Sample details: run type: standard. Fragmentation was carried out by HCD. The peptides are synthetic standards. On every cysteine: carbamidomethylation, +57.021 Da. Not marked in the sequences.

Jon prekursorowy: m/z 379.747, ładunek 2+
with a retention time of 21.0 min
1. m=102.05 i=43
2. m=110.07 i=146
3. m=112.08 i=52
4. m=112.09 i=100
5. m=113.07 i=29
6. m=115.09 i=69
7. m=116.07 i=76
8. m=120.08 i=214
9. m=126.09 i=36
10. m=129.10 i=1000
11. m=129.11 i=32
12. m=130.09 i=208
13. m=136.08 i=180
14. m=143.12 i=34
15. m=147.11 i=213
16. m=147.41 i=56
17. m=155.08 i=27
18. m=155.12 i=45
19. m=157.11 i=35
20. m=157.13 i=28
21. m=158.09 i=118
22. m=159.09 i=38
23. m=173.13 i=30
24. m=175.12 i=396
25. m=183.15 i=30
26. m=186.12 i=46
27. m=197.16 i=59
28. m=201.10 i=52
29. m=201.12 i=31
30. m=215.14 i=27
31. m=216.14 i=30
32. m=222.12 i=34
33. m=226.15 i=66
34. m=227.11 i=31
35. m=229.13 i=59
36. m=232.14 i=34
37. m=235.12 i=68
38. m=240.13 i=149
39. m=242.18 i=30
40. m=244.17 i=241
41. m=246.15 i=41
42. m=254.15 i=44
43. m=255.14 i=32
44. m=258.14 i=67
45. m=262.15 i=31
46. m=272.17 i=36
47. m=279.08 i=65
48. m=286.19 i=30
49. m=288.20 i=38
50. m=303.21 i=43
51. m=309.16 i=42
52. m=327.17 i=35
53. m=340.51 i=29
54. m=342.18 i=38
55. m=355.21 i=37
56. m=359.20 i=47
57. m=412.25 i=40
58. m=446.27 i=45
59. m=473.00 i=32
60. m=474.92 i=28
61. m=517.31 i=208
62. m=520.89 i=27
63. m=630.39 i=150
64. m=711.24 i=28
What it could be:
#1 KLASLAR | 98%
Modifications: none
Formula: C33H63N11O9
Theoretical neutral mass: 757.4810 Da
Bond coverage: 5 of 6
Fragment ions: 112.09 [immonium R-NH3], 129.11 [immonium R], 157.11 [y1-H2O], 158.09 [y1-NH3], 175.12 [y1], 229.13 [y2-NH3], 242.18 [b2], 246.15 [y2], 446.27 [y4], 517.31 [y5], 630.39 [y6]